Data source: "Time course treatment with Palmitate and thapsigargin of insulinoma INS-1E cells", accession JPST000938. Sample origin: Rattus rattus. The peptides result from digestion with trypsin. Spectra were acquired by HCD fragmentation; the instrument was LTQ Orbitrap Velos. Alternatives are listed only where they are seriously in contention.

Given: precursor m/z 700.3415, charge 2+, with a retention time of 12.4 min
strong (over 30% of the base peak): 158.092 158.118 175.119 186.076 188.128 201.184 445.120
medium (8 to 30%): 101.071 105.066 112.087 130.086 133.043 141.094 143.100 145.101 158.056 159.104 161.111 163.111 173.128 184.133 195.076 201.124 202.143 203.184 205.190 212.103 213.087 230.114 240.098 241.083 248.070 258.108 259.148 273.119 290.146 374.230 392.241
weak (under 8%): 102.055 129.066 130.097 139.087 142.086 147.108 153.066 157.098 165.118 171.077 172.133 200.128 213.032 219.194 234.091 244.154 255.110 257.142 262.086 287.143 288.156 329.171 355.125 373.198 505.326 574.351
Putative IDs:
1. [iTRAQ8plex]-SLSC[Carbamidomethyl]TQEDR, 99%
Modified residues: an iTRAQ 8-plex tag on the N-terminus and carbamidomethylation on C4
Mass error: -2.2 ppm
Matched intensity: 26%
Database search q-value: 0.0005
Protein match: Sodium/hydrogen exchanger (Slc9a7, A0ABK0LXD6)
Location: 130-138
Observed mass: 1398.668 Da
Residues whose order the peaks leave open: S3-E7
Fragment ions:
101.07,imm. Q
102.06,imm. E
112.09,imm. R-NH3
133.04,imm. C(cam)
158.09,y1-NH3
175.12,y1
273.12,y2-NH3
290.15,y2
392.24,b1
505.33,b2
574.35,b3-H2O